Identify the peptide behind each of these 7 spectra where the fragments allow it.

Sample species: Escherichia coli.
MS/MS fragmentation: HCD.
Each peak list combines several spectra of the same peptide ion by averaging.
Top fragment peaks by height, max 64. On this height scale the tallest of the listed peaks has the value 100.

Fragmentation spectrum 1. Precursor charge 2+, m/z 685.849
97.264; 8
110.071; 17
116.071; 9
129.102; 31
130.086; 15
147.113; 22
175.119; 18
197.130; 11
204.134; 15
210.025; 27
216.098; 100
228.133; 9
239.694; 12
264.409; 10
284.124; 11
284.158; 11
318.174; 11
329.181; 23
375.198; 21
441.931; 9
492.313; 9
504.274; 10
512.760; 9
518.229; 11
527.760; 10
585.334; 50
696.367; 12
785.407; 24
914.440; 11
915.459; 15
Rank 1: TNLQEAQ(deam)PLGNGK
Certainty: 98%
Calculated monoisotopic mass: 1369.6838 Da; Organism: Escherichia coli; Order taken from the database: T1-N2, A6-Q7, P8-L9
Identified fragments: 216.098 [b2], 585.334 [y6], 129.102 [y1-H2O], 785.407 [y8], 329.181 [b3], 147.113 [y1], 375.198 [y4], 204.134 [y2], 130.086 [y1-NH3], 914.440 [y9], 318.174 [y3], 228.133 [int(NL)], 512.760 [y10-H2O^2]

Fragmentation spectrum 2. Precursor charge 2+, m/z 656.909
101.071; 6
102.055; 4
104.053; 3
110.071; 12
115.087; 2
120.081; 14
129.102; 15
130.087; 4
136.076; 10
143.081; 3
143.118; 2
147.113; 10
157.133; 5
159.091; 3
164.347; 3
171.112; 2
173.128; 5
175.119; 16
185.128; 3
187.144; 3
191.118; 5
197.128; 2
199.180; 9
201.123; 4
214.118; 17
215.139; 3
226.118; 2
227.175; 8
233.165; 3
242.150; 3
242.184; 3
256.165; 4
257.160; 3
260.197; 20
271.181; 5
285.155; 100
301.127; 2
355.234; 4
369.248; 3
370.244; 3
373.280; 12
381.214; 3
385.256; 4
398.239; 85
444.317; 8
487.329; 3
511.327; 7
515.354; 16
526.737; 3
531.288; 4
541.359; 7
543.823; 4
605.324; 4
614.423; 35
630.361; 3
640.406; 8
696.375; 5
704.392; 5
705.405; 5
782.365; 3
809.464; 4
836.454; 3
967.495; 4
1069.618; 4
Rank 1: LIFILGDRPIR
Certainty: 90%
Calculated monoisotopic mass: 1311.8027 Da; Organism: Escherichia coli; Order taken from the database: F3-I4, L5-D7, P9-I10
Identified fragments: 175.119 [y1], 120.081 [imm. F], 199.180 [a2], 227.175 [b2], 541.359 [y4], 696.375 [y6-NH3], 1069.618 [y9-NH3], 809.464 [y7-NH3], 385.256 [y3], 543.823 [y9^2], 487.329 [b4]

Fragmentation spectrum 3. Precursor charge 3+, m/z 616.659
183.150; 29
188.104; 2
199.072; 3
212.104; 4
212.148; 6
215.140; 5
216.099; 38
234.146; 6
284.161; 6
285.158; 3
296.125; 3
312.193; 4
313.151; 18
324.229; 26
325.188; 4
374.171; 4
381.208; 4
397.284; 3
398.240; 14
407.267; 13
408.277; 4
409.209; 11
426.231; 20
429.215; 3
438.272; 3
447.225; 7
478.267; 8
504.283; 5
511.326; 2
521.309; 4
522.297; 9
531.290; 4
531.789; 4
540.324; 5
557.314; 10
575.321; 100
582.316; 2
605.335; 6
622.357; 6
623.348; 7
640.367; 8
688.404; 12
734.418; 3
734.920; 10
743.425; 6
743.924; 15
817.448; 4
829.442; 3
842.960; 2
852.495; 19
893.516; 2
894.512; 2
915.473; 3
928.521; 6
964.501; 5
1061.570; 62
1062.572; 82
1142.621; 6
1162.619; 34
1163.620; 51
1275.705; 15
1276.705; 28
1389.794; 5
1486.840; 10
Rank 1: M(ox)TNPLLTPFELPPFSK
Certainty: 99%
Calculated monoisotopic mass: 1846.9539 Da; Organism: Escherichia coli; Order taken from the database: M1-N3, P4-L5, P8-F9, P13-F14, S15-K16
Identified fragments: 575.321 [y5], 1062.572 [y9+i], 1061.570 [y9], 1162.619 [y10], 324.229 [int(PLL)], 426.231 [int(TNPL)], 313.151 [int(TNP)], 1275.705 [y11], 688.404 [y6], 557.314 [y5-H2O], 478.267 [y4], 743.425 [y13^2], 622.357 [b6-CH4SO], 234.146 [y2], 531.789 [y9^2+i], 531.290 [y9^2], 325.188 [int(NPL)], 312.193 [int(LTP)], 817.448 [y7], 374.171 [int(PFE)], 438.272 [int(NPLL)], 734.418 [y13-H2O^2], 429.215 [int(PPFS)]

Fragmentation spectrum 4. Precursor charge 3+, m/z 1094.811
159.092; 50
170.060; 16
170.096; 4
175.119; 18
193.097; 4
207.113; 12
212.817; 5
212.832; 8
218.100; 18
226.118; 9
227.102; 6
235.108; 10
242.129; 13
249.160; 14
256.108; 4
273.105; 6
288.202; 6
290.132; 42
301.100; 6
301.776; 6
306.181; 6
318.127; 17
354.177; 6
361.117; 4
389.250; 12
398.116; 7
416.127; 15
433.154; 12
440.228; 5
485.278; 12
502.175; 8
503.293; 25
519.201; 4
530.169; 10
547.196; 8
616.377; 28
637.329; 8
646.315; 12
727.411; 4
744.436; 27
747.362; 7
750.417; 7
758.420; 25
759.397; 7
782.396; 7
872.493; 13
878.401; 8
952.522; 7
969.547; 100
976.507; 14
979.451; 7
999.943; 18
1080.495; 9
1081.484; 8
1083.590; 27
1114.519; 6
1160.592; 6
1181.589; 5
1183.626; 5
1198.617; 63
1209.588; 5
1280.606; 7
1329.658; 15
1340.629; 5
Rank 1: DLRS(ph)AAASGWDFS(ph)SRWMDNPQQLNTIR
Certainty: 25%
Also possible: DLRS(ph)AAAS(ph)GWDFSSRWMDNPQQLNTIR [20%]; DLRS(ph)AAASGWDFSS(ph)RWMDNPQQLNTIR [15%]; DLRSAAAS(ph)GWDFS(ph)SRWMDNPQQLNTIR [10%]
Positional isomers that this scan does not fully resolve.
Identified fragments, assuming the first: 969.547 [y8], 1198.617 [y10], 159.092 [imm. W], 290.132 [int(WM-CO)], 616.377 [y5], 744.436 [y6], 1083.590 [y9], 503.293 [y4], 175.119 [y1], 318.127 [int(WM)], 1329.658 [y11], 872.493 [y7], 485.278 [y8^2], 389.250 [y3], 433.154 [int(WMD)], 226.118 [int(PQ)], 547.196 [int(WMDN)], 952.522 [y8-NH3], 288.202 [y2], 354.177 [int(PQQ)], 1181.589 [y10-NH3], 727.411 [y6-NH3], 361.117 [int(MDN)]

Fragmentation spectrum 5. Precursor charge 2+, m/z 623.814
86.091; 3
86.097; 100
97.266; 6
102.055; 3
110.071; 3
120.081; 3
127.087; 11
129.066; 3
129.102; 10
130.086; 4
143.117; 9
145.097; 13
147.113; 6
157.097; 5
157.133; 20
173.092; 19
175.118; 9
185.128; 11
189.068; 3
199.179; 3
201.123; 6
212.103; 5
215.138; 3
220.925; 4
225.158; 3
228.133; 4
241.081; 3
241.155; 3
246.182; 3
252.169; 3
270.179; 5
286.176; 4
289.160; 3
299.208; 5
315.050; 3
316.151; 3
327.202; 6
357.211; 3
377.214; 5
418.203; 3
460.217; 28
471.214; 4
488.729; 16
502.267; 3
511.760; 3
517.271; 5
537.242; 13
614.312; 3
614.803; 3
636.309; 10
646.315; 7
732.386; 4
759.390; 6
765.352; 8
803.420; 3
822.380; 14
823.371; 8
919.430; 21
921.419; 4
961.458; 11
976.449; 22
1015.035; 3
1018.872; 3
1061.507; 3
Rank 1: VGIGPGS(carb)VC(cam)TTR
Certainty: 98%
Calculated monoisotopic mass: 1245.6136 Da; Organism: Escherichia coli; Order taken from the database: V1-G2, G6-S7
Identified fragments: 86.097 [imm. L/I], 537.242 [y4], 636.309 [y5], 129.102 [a2], 175.118 [y1], 823.371 [y7], 327.202 [b4], 377.214 [y3], 212.103 [int(GPG)], 157.097 [b2], 270.179 [b3], 299.208 [a4], 228.133 [int(GIG)], 614.803 [precursor-H2O^2], 252.169 [b3-H2O]
Probable co-eluting peptide: TAISDLEVENR (2+, m/z 623.82): 173.092 [b2], 286.176 [b3], 289.160 [y2], 418.203 [y3], 517.271 [y4], 646.315 [y5], 759.390 [y6], 961.458 [y8]

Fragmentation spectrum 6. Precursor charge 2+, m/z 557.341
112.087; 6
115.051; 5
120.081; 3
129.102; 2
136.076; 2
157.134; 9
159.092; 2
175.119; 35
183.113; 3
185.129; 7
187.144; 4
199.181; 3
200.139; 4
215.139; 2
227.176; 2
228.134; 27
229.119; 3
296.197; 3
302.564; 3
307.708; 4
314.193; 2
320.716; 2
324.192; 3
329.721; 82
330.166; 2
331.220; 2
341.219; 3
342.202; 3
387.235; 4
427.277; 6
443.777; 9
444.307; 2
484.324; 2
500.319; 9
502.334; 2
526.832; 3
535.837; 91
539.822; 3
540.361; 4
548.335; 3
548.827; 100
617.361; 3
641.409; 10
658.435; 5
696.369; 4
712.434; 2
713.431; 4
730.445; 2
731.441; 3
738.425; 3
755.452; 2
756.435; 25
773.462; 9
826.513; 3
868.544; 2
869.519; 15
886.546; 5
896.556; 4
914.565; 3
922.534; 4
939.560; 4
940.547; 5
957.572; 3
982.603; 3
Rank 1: (carb)-ALLDTLLRR
Certainty: 99%
Calculated monoisotopic mass: 1112.6666 Da; Organism: Escherichia coli; Order taken from the database: T5-L6
Identified fragments: 548.827 [precursor-NH3^2], 329.721 [y5^2], 175.119 [y1], 228.134 [b2], 756.435 [y6-NH3], 869.519 [y7-NH3], 641.409 [y5-NH3], 500.319 [y8^2], 443.777 [y7^2], 773.462 [y6], 427.277 [y3-NH3], 112.087 [imm. R-NH3], 658.435 [y5], 886.546 [y7], 115.051 [b1], 940.547 [b8+i], 387.235 [y6^2], 540.361 [y4-NH3], 187.144 [int(TL-CO)], 200.139 [a2], 939.560 [b8], 922.534 [b8-NH3], 341.219 [b3], 982.603 [y8-NH3], 199.181 [int(LL-CO)], 548.335 [precursor-H2O^2], 229.119 [int(LD)], 342.202 [int(LLD)], 444.307 [y3], 484.324 [int(TLLR)], 314.193 [y2-NH3], 320.716 [y5-H2O^2], 215.139 [int(TL)], 331.220 [y2], 755.452 [y6-H2O], 868.544 [y7-H2O], 330.166 [int(LDT)], 227.176 [int(LL)]

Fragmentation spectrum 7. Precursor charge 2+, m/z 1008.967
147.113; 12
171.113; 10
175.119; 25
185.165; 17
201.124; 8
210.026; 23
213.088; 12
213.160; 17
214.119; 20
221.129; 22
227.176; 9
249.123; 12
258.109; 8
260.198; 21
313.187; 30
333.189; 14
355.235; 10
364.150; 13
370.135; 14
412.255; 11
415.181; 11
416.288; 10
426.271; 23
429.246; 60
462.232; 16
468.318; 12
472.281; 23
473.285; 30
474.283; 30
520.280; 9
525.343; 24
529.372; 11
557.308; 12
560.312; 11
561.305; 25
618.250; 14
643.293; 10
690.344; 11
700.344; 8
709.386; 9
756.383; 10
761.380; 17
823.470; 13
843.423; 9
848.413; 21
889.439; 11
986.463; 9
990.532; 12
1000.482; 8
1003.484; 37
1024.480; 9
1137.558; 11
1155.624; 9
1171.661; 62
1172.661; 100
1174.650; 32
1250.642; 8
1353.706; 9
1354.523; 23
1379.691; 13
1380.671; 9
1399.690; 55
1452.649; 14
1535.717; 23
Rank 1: TFDTH(ox)PEGLNQAEVESAR
Certainty: 99%
Calculated monoisotopic mass: 2015.9185 Da; Organism: Escherichia coli; Order taken from the database: T1-F2, T4-H5, P6-L9, S16-A17
Identified fragments: 1399.690 [y13], 1003.484 [y9], 175.119 [y1], 561.305 [y5], 1535.717 [y14-NH3], 221.129 [a2], 761.380 [y7], 462.232 [y4], 333.189 [y3], 370.135 [int(DTH(ox))], 618.250 [b5], 364.150 [b3], 249.123 [b2], 889.439 [y8], 690.344 [y6], 986.463 [y9-NH3], 700.344 [y13^2]